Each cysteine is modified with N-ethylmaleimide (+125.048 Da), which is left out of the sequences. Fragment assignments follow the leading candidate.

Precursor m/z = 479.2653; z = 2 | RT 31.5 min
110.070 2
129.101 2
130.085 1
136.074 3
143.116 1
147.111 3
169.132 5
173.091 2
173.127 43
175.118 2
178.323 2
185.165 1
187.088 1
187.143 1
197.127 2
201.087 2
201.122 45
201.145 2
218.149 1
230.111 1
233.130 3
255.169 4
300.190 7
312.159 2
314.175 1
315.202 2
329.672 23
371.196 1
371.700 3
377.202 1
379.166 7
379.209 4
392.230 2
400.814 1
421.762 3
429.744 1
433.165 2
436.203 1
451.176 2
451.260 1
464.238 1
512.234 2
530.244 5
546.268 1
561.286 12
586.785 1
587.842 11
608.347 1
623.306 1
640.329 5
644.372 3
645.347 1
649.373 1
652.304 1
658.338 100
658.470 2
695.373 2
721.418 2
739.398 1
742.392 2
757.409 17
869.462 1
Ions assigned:
147.111	y1
377.202	y3
464.238	y4
561.286	y5
658.338	y6
329.672	y6(2+)
757.409	y7
379.209	y7(2+)
201.122	b2
300.190	b3
129.101	y1-H2O
130.085	y1-NH3
640.329	y6-H2O
739.398	y7-H2O
173.127	a2
169.132	internal VP-CO
197.127	internal VP
512.234	internal PPSTE
Candidates, best first: {"SLVPPSTEK": "99%"}
Chemical formula: C42H72N10O15
Monoisotopic mass: 956.5179 Da
Precursor mass error: -1.9 ppm
Share of listed intensity explained: 74%
Cleavages seen: 6 of 8
Measured neutral mass: 956.516 Da
Order not fixed by the main ion series: S1-L2, T7-E8

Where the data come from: Organisms in this study: Yarrowia lipolytica and Rhodotorula toruloides. Experimental condition: strain: IFO0880; material: cells; method: label-free data-dependent acquisition, Orbitrap Fusion Lumos. Proteins were cut into peptides with trypsin. Fragmentation method: HCD.